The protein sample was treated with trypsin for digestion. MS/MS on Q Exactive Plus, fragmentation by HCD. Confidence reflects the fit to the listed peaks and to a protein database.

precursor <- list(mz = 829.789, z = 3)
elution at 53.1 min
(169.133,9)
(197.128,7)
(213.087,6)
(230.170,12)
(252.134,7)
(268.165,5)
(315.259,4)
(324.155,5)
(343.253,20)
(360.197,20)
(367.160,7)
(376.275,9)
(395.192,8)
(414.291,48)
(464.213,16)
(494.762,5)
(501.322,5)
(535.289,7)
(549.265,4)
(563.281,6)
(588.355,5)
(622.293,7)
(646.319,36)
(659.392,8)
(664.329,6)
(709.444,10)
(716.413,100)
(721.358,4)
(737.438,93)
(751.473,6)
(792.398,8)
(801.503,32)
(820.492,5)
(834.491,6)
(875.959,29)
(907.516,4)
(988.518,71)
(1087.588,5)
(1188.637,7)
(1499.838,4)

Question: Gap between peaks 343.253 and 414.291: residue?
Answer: A gap of 71.038 fits alanine (A), residue mass 71.037.

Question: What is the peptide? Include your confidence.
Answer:
- [+229.1629]-LAPPEPPGPDVTVPVAVFDQGR	0.99

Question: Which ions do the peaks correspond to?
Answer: internal VP-28 (169.133); internal VP (197.128); internal PD (213.087); tag ion (230.170); internal PPG (252.134); internal PVA (268.165); a1 (315.259); internal PPE (324.155); b1 (343.253); y3 (360.197); internal PGPD (367.160); internal APPE (395.192); b2 (414.291); internal PPGPD (464.213); y9^2+ (494.762); y10-18^2+ (535.289); internal PPGPDV (563.281); y5 (622.293); a5 (709.444); y6 (721.358); b5 (737.438); y7 (792.398); b6 (834.491); y17^2+ (875.959); y9 (988.518); y10 (1087.588); y11 (1188.637); b13 (1499.838)

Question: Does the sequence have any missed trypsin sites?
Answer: Missed sites: 0.

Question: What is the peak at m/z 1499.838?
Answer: The peak at m/z 1499.838 is b13: the first 13 residues (LAPPEPPGPDVTV), charge 1+.

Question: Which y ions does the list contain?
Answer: y3, y5, y6, y7, y9, y10, y11 and y17.

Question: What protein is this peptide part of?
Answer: Type II secretion system protein GspE N-terminal domain-containing protein (E8L03_06720, A0ABX6NER7), residues 226 to 247; the same sequence is also encoded elsewhere (other genes: 1).